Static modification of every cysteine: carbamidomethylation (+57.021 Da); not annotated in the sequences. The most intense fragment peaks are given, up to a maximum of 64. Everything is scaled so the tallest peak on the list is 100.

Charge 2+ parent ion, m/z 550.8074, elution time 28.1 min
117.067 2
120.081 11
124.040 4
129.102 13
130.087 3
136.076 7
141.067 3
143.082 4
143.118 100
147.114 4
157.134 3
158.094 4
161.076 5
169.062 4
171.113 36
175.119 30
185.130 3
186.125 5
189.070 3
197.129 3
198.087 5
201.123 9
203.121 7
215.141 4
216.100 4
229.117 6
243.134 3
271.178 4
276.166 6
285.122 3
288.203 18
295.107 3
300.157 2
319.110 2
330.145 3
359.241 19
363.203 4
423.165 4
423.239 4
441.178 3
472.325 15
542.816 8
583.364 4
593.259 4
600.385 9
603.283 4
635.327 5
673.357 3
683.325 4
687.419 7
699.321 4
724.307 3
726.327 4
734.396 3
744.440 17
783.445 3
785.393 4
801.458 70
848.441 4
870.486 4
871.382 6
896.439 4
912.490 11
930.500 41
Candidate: GLEGGSQLALR
Confidence in the match: very high
Not ruled out: nothing close
Bonds covered: 9 of 10; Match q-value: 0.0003; Protein match: Unconventional myosin-XVIIIa (MYO18A, Q92614); Protein positions: 990-1000; Species: Homo sapiens; Peptide ends: one end was not made by the enzyme
Annotated peaks: a2+ (143.118) | int(LA-CO) (157.134) | y1-NH3+ (158.094) | b2+ (171.113) | y1+ (175.119) | int(LA) (185.130) | int(SQ-H2O) (198.087) | int(LE-CO) (215.141) | int(SQ) (216.100) | int(LE) (243.134) | y2-NH3+ (271.178) | y2+ (288.203) | b3+ (300.157) | y3+ (359.241) | y4+ (472.325) | y5+ (600.385) | y6+ (687.419) | y7+ (744.440) | y8-H2O+ (783.445) | y8+ (801.458) | y9-H2O+ (912.490) | y9+ (930.500)

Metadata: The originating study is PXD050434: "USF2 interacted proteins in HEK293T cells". The biological material was derived from Homo sapiens. Sample details: strain: HEK293T; material: cells; genotype: overexpression of GFP-USF2; treatment: GFP-Trap pull-down (bait GFP-USF2); extract: GFP-Trap eluate. The enzyme used for digestion was trypsin. How were the spectra acquired? On Orbitrap Exploris 240, using HCD.